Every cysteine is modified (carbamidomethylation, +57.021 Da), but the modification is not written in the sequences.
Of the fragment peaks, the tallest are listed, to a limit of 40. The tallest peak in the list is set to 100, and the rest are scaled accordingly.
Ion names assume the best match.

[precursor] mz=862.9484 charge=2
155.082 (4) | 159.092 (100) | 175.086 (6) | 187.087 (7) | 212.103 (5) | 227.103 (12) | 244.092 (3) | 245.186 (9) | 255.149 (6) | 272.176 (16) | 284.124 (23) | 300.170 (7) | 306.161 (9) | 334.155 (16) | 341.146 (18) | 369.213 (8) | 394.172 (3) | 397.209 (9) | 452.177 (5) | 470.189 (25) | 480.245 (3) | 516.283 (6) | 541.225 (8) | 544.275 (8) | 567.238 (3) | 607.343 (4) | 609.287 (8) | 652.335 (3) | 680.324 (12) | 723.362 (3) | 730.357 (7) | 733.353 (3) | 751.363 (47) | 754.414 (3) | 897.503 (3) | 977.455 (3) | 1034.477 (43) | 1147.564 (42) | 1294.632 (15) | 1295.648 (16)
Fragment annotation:
mz,ion
155.082,internal PG
159.092,Imm-W
212.103,internal PGG
227.103,internal EP
244.092,internal GGE
245.186,y2
272.176,internal WL-CO
284.124,internal PEG
300.170,internal WL
306.161,internal FW-CO
334.155,internal FW
341.146,internal PGGE
394.172,b5-H2O
397.209,internal LPEG
470.189,internal PGGEE
541.225,b6
544.275,internal PEGLF
567.238,internal PGGEEP
607.343,internal PLPEGL
730.357,internal PEGLFW
733.353,b8-H2O
751.363,b8
977.455,b10
1034.477,b11
1147.564,b12
1294.632,b13
Ranking:
#1 APGGEEPLPEGLFWLL (confidence 0.90)
PTMs: none; Chemical formula: C83H121N17O23; Calculated mass: 1723.8821 Da; Intensity explained: 83%; Precursor neutral mass: 1723.882 Da; Peptide ends: one end was not made by the enzyme; Order not fixed by the main ion series: A1-E6, P7-L8, P9-E10

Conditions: Tissue lysis, acetone precipitation, reduction and alkylation, trypsin digestion, ZipTip C18 cleanup; nano-LC on a 50 cm PepMap C18 column with a Q Exactive, data-dependent top-10 HCD, label-free quantification. Conditions of this sample: organism: Carassius carassius. Enzyme used for proteolysis: trypsin. Acquisition instrument: Q Exactive.